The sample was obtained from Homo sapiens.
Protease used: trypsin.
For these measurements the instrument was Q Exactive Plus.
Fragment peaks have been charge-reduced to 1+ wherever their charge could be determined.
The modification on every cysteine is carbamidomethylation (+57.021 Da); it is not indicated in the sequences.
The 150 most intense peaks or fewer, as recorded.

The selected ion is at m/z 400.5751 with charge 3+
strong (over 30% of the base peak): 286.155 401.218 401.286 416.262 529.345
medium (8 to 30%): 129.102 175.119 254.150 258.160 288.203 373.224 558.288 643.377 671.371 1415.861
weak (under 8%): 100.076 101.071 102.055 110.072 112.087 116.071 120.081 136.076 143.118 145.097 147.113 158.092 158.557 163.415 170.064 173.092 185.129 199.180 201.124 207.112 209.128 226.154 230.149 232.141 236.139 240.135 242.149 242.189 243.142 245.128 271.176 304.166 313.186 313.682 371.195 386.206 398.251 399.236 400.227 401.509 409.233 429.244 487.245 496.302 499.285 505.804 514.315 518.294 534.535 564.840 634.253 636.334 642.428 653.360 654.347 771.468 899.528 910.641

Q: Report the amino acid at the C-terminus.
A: Arginine, symbol R.

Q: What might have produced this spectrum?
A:
#1 ATKQELLQLR (99%)

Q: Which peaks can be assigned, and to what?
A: 101.07 (imm. Q), 102.06 (imm. E), 112.09 (imm. R-NH3), 145.10 (a2), 158.09 (y1-NH3), 173.09 (b2), 175.12 (y1), 230.15 (internal TK), 242.15 (internal LQ), 271.18 (y2-NH3), 288.20 (y2), 371.20 (internal QEL), 398.25 (y3-H2O), 416.26 (y3), 429.24 (b4), 499.29 (internal KQEL), 505.80 (y8-NH3²⁺), 514.32 (y8²⁺), 529.35 (y4), 558.29 (b5), 564.84 (y9²⁺), 642.43 (y5), 643.38 (a6), 653.36 (b6-H2O), 654.35 (b6-NH3), 671.37 (b6), 771.47 (y6), 899.53 (y7)

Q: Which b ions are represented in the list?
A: b2, b4, b5 and b6.

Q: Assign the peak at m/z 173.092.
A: The signal at m/z 173.092 corresponds to b2, namely the first 2 residues (AT), charge 1+.